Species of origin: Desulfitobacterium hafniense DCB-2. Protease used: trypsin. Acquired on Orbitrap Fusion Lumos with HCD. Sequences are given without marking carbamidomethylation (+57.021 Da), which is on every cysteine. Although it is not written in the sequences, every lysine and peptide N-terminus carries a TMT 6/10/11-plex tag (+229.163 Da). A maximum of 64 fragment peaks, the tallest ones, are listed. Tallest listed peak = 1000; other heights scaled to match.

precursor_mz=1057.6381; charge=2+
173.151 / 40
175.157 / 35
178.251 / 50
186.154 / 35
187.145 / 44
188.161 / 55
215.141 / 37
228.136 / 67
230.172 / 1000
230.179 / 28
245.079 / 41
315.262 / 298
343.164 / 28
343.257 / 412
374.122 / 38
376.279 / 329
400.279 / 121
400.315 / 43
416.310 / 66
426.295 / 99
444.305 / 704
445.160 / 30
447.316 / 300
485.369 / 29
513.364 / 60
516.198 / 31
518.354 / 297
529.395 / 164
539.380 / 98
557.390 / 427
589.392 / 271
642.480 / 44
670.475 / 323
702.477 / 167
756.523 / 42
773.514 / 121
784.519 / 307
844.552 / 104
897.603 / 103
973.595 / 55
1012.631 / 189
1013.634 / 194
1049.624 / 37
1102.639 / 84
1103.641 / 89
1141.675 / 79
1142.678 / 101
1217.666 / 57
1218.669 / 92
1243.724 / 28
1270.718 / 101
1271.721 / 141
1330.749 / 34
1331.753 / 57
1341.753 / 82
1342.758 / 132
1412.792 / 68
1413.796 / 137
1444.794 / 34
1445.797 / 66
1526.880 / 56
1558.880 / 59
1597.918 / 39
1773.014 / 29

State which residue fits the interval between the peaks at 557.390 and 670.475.
The distance between the peaks is 113.085, which fits the residue mass of leucine or isoleucine (L/I), 113.084.

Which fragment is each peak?
m/z 376.279: y1 +K
m/z 447.316: y2 +A
m/z 518.354: y3 +A
m/z 589.392: y4 +A
m/z 702.477: y5 +L
m/z 773.514: y6 +A
m/z 844.552: y7 +A
m/z 973.595: y8 +E
m/z 1102.639: y9 +E
m/z 1217.666: y10 +D
m/z 1330.749: y11 +L
m/z 1444.794: y12 +N
m/z 343.257: b1 +I
m/z 444.305: b2 +T
m/z 557.390: b3 +I
m/z 670.475: b4 +L
m/z 784.519: b5 +N
m/z 897.603: b6 +L
m/z 1012.631: b7 +D
m/z 1141.675: b8 +E
m/z 1270.718: b9 +E
m/z 1341.753: b10 +A
m/z 1412.792: b11 +A
m/z 426.295: b2-H2O
m/z 539.380: b3-H2O
m/z 315.262: a1
m/z 416.310: a2
m/z 529.395: a3
m/z 642.480: a4
m/z 756.523: a5
m/z 187.145: int. TI-CO
m/z 215.141: int. TI
m/z 228.136: int. LN
m/z 245.079: int. DE
m/z 343.164: int. NLD
m/z 374.122: int. DEE
m/z 445.160: int. DEEA
m/z 230.172: intact tag
m/z 1013.634: b7 M+1
m/z 1103.641: y9 M+1
m/z 1142.678: b8 M+1
m/z 1271.721: b9 M+1
m/z 1342.758: b10 M+1

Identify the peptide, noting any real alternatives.
ITILNLDEEAALAAAK - 99%

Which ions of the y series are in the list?
y1, y2, y3, y4, y5, y6, y7, y8, y9, y10, y11 and y12.